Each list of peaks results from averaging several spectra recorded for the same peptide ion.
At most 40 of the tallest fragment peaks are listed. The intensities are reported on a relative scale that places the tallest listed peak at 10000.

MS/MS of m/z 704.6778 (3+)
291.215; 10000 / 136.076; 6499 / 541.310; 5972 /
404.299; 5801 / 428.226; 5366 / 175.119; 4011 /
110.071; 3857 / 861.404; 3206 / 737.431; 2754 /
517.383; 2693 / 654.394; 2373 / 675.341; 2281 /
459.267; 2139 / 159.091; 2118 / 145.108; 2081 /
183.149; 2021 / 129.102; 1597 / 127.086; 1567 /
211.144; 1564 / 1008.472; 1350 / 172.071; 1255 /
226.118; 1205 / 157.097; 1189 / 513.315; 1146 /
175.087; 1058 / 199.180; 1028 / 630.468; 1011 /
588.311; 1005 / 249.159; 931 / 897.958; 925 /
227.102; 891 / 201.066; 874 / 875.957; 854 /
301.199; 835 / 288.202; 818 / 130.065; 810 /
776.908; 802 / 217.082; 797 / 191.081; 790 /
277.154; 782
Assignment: (itraq4)-GPELLTM(ox)W(ox)FGESEANVR, 99%
Calculated monoisotopic mass: 2111.0115 Da
Source protein: Putative cell division cycle ATPase (PF07_0047, P46468)
Organism: Plasmodium falciparum
Interpreted peaks:
291.215; 10000 [?] / 136.076; 6499 [?] / 541.310; 5972 [b4] /
404.299; 5801 [?] / 428.226; 5366 [b3] / 175.119; 4011 [y1] /
110.071; 3857 [?] / 861.404; 3206 [y8] / 737.431; 2754 [b6-H2O] /
517.383; 2693 [?] / 654.394; 2373 [b5] / 675.341; 2281 [y6] /
459.267; 2139 [y4] / 159.091; 2118 [immonium W] / 145.108; 2081 [intact tag] /
183.149; 2021 [?] / 129.102; 1597 [?] / 127.086; 1567 [?] /
211.144; 1564 [?] / 1008.472; 1350 [y9] / 172.071; 1255 [?] /
226.118; 1205 [?] / 157.097; 1189 [?] / 513.315; 1146 [a4] /
175.087; 1058 [?] / 199.180; 1028 [?] / 630.468; 1011 [?] /
588.311; 1005 [y5] / 249.159; 931 [?] / 897.958; 925 [?] /
227.102; 891 [?] / 201.066; 874 [?] / 875.957; 854 [?] /
301.199; 835 [?] / 288.202; 818 [?] / 130.065; 810 [?] /
776.908; 802 [?] / 217.082; 797 [?] / 191.081; 790 [?] /
277.154; 782 [?]

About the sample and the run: Source species: Plasmodium falciparum. The technique used to fragment the peptides was HCD.